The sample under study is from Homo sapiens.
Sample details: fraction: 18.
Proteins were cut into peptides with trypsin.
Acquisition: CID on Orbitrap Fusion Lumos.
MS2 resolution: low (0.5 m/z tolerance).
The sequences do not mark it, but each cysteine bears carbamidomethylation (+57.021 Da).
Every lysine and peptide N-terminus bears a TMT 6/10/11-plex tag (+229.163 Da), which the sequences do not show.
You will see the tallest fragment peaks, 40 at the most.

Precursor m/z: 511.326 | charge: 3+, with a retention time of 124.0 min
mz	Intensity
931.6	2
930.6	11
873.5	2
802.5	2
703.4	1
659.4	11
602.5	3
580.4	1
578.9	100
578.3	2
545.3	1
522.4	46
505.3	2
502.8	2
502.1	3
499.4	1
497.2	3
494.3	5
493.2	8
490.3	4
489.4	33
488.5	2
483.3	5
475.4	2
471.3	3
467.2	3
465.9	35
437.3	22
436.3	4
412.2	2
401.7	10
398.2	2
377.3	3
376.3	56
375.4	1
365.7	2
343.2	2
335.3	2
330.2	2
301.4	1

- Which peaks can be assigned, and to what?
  {"578.9": "b10++", "376.3": "y1+", "522.4": "b9++", "465.9": "b8++", "489.4": "y2+", "437.3": "b7++", "930.6": "b8+", "659.4": "y4+", "401.7": "b6++", "490.3": "y2+ 13C", "602.5": "y3+", "377.3": "y1+ 13C", "471.3": "y2-H2O+", "505.3": "precursor-H2O+++", "802.5": "b6+", "931.6": "b8+ 13C", "703.4": "b5+"}

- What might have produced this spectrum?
  1. MAISAVAGILK (prob. 0.99)